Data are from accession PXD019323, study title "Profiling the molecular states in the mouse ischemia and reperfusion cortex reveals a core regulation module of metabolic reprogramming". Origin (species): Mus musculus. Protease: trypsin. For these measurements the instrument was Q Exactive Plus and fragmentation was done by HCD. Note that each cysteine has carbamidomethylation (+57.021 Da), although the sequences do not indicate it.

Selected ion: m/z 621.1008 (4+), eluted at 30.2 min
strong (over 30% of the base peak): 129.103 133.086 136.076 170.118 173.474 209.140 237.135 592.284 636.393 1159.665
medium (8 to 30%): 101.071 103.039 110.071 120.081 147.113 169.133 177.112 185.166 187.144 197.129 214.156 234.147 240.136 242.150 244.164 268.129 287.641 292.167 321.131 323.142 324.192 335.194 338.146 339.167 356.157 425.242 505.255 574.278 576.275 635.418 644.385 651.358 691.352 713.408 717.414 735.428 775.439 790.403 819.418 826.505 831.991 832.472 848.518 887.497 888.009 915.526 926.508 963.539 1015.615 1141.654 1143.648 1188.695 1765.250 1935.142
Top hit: HVPGGGSVQIVYKPVDLSK(+86.04)VTSK
Confidence: highly likely, 85%
Mods: hydroxyisobutyrylation on K19; Calculated mass: 2480.3639 Da; Explained intensity: 50%; Cleavages seen: 14 of 22; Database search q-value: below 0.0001; Organism: Mus musculus; Stretches of unproven order: H1-V2, P3-G6, V11-Y12, P14-V15, S18-V20
Ions assigned: [(147.11, "y1"), (234.15, "y2"), (335.19, "y3"), (735.43, "y6"), (848.52, "y7"), (963.54, "y8"), (1159.67, "y10"), (644.39, "y11++"), (775.44, "y13++"), (831.99, "y14++"), (237.14, "b2"), (505.26, "b6"), (592.28, "b7"), (691.35, "b8"), (819.42, "b9"), (129.10, "y1-H2O"), (717.41, "y6-H2O"), (1141.65, "y10-H2O"), (887.50, "y15-NH3++"), (574.28, "b7-H2O"), (287.64, "b7-H2O++"), (209.14, "a2"), (356.16, "int PGGGS"), (425.24, "int PVDL"), (101.07, "imm Q"), (110.07, "imm H"), (136.08, "imm Y")]